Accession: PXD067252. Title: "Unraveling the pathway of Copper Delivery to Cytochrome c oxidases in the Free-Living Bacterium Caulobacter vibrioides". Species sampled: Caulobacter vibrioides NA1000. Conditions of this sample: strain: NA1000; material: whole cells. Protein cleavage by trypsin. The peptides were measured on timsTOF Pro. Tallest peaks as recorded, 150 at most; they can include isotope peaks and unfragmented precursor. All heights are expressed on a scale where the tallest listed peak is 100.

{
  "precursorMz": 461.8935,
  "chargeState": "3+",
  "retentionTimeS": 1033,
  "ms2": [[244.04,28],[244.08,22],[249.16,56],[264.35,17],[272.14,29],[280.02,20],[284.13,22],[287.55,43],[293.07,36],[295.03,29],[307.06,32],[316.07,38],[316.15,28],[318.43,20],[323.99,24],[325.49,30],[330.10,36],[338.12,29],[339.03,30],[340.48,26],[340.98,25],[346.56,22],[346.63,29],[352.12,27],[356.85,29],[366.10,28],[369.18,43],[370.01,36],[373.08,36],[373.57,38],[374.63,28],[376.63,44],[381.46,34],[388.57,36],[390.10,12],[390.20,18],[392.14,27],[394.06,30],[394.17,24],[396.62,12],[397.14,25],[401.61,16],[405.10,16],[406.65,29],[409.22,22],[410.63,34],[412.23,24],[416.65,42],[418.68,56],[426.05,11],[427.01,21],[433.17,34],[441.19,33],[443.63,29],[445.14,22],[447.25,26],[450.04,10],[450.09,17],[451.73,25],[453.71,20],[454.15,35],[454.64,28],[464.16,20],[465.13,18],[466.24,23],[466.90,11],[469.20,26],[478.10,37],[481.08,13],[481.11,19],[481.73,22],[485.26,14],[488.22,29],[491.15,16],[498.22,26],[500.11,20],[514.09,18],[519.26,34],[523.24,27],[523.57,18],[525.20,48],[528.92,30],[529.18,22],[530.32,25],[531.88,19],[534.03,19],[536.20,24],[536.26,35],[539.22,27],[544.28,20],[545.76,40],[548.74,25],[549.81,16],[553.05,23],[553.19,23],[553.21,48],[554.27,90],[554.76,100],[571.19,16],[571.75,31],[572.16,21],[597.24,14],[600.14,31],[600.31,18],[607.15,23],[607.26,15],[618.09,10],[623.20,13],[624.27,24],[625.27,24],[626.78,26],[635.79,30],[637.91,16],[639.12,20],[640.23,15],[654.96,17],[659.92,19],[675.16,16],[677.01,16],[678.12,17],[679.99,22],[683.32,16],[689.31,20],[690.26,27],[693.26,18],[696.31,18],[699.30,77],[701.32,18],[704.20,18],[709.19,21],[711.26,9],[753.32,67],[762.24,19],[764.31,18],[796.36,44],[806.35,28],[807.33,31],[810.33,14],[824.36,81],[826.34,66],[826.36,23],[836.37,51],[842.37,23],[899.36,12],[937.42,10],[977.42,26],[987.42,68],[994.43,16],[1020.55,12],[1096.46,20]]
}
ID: QFHPDTNPGDKK
Confidence: 0.80
Peak identities:
mz,ion
469.20,b8(2+)
545.76,y10-H2O(2+)
554.76,y10(2+)
607.26,b5-H2O
625.27,b5
937.42,b8
977.42,b9-NH3
994.43,b9